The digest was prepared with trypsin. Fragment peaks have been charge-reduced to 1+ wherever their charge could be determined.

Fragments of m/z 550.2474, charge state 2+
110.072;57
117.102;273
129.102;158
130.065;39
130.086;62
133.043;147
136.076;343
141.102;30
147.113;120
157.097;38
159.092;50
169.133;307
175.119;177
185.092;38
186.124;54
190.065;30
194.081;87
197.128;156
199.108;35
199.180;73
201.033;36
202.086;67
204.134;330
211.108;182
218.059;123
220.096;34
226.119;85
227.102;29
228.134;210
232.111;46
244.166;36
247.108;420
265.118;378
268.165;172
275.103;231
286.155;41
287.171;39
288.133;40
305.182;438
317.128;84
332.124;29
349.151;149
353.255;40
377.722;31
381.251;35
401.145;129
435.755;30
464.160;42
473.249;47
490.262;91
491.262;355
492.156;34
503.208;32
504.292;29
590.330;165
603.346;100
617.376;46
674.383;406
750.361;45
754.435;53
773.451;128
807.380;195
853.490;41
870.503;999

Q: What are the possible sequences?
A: EYGC(cam)VWTGK
Assignment confidence: almost certain, 99%
Also possible: none in contention

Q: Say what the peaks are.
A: 147.113 is y1, 204.134 is y2, 305.182 is y3, 491.262 is y4, 590.330 is y5, 750.361 is y6, 807.380 is y7, 129.102 is y1-H2O, 130.086 is y1-NH3, 186.124 is y2-H2O, 287.171 is y3-H2O, 473.249 is y4-H2O, 275.103 is b2-H2O, 332.124 is b3-H2O, 492.156 is b4-H2O, 265.118 is a2, 317.128 is int. GC(cam)V, 503.208 is int. GC(cam)VW, 133.043 is imm(C(cam)), 136.076 is imm(Y), 159.092 is imm(W)

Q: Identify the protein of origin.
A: Staphylococcal nuclease domain-containing protein 1 (SFRICE_007818, A0A2H1W6B7, Spodoptera frugiperda), residues 97 to 105; number of other genes with the same peptide: 1.

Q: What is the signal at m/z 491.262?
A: The ion observed at m/z 491.262 is y4. It represents the last 4 residues (WTGK), charge 1+.

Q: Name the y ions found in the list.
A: y1, y2, y3, y4, y5, y6 and y7.